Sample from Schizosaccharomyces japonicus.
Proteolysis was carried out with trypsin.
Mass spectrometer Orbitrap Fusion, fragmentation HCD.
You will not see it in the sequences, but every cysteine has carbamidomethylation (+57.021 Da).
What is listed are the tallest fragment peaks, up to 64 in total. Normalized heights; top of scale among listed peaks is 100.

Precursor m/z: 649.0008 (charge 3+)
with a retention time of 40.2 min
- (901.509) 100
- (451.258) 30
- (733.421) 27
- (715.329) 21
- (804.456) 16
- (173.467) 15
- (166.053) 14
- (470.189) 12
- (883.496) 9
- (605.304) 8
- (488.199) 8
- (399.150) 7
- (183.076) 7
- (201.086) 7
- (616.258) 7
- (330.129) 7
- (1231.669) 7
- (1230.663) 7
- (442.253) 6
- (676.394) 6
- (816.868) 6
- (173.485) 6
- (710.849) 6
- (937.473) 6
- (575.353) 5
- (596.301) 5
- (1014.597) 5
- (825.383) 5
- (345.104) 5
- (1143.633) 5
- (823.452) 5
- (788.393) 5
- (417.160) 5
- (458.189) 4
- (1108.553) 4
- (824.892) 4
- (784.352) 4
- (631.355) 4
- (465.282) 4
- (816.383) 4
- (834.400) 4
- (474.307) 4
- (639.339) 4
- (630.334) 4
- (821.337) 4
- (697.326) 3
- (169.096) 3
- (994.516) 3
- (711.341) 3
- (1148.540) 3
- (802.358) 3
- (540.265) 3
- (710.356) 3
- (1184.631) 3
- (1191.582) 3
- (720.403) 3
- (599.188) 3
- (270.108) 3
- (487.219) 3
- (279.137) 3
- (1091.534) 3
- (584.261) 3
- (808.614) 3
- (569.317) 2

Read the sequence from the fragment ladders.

The precursor, m/z 649.0008 with charge state 3+, has neutral mass 1943.981 Da.

Starting from water plus a proton (19.018), the y series reads from the C-terminus:
y ion 474.307: +455.289 = a stretch that the mass alone does not identify
y ion 575.353: +101.046 = T
y ion 676.394: +101.041 = T
y ion 733.421: +57.027 = G
y ion 804.456: +71.035 = A
y ion 901.509: +97.053 = P
y ion 1014.597: +113.088 = L/I
y ion 1143.633: +129.036 = E
y ion 1230.663: +87.030 = S
Last y -> MH+ (whole peptide): 714.32 = a stretch that the mass alone does not identify

The b ions, taken from the N-terminus, build up from a proton (1.007):
b2 201.086: +200.079 = a gap, perhaps A + E
b3 330.129: +129.043 = E
b4 417.160: +87.031 = S
b5 488.199: +71.039 = A
b6 616.258: +128.059 = Q
b7 715.329: +99.071 = V
b8 802.358: +87.029 = S

From these steps alone: [200.079 Da]ESAQVSELPAGTT[455.289 Da]. Each L may be isoleucine.

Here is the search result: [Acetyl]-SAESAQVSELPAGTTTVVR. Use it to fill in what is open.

200.079: [Acetyl]-SA, 200.080 by calculation
455.289: TVVR, 455.286 by calculation
Whole peptide: calculated 1943.980 Da, measured 1943.981.

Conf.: secure
Marked peaks:
  474.307 y4
  575.353 y5
  676.394 y6
  733.421 y7
  804.456 y8
  901.509 y9
  451.258 y9 2+
  1014.597 y10
  1143.633 y11
  1230.663 y12
  201.086 b2
  330.129 b3
  417.160 b4
  488.199 b5
  616.258 b6
  715.329 b7
  802.358 b8
  883.496 y9-H2O
  442.253 y9-H2O 2+
  720.403 y14-H2O 2+
  183.076 b2-H2O
  399.150 b4-H2O
  470.189 b5-H2O
  697.326 b7-H2O
  784.352 b8-H2O
  169.096 int. PA
  1231.669 y12 isotope